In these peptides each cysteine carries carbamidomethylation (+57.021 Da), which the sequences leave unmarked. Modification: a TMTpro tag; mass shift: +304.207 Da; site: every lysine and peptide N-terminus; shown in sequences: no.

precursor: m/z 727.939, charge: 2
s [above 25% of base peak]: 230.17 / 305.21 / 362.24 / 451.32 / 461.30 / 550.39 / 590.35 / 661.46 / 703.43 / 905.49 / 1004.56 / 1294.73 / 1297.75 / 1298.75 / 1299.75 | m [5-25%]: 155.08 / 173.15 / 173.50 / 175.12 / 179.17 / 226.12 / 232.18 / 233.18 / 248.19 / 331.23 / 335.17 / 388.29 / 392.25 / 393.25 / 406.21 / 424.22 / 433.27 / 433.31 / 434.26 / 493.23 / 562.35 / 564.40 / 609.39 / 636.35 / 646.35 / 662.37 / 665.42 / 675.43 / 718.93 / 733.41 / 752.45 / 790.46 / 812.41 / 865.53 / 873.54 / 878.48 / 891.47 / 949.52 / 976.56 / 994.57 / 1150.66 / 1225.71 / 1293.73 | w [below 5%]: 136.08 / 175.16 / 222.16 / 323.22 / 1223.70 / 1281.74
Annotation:
y1 451.32
b6 905.49
y2 550.39
b3 590.35
tag ion 305.21
b1 362.24
b4 703.43
b2 461.30
b7 1004.56
y4 752.45
a2 433.31
y3 665.42
y5 865.53
b5 790.46
y6 994.57
a3 562.35
prec-H2O++ 718.93
y5++ 433.27
a4 675.43
y6-H2O 976.56
Rank 1: GVELSDVK
Reliability: 0.99
Mods: only the fixed ones | Chemical formula: C52[13C]14H113N11[15N]4O20 | Monoisotopic mass: 1453.8637 Da | Explained intensity: 48% | Backbone bonds with an ion: 7 of 7 | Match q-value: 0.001 | Protein match: Complement component C9 (C9, Q62930) | Precursor neutral mass: 1453.863 Da | Stretches of unproven order: none

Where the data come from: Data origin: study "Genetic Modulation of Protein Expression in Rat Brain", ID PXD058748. Organism(s): Rattus norvegicus. The sample: material: whole brain. The digestion used trypsin. MS2 spectra: HCD, acquired on Orbitrap Fusion.